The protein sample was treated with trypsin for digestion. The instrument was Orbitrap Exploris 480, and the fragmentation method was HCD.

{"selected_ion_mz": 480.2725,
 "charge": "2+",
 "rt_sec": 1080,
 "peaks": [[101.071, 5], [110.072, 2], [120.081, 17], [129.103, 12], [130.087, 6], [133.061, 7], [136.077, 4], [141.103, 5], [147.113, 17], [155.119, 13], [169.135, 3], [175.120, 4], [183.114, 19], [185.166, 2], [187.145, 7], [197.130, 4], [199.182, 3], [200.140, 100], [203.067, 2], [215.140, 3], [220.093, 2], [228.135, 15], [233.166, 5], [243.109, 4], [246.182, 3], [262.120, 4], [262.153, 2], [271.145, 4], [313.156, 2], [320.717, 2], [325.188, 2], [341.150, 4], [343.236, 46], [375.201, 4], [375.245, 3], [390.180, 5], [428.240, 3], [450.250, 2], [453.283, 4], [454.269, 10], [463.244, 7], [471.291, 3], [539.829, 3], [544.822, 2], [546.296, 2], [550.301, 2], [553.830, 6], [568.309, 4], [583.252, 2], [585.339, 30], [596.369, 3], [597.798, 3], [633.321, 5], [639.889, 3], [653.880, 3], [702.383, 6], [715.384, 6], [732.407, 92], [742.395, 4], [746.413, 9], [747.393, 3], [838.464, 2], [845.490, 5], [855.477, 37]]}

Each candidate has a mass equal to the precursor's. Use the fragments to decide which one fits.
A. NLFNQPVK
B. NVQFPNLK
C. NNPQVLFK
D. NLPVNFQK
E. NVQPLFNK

NLFNQPVK, listed as A. b and y ions matched to peaks: 9 for A, 4 for B, 2 for C, 5 for D and 3 for E.

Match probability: 99%
Explained peaks: 147.113 [y1], 246.182 [y2], 343.236 [y3], 471.291 [y4], 585.339 [y5], 732.407 [y6], 845.490 [y7], 228.135 [b2], 375.201 [b3], 129.103 [y1-H2O], 130.087 [y1-NH3], 453.283 [y4-H2O], 454.269 [y4-NH3], 568.309 [y5-NH3], 715.384 [y6-NH3], 200.140 [a2], 169.135 [int(PV-CO)], 197.130 [int(PV)], 243.109 [int(NQ)], 262.120 [int(FN)], 325.188 [int(QPV)], 390.180 [int(FNQ)], 101.071 [Q immonium], 120.081 [F immonium]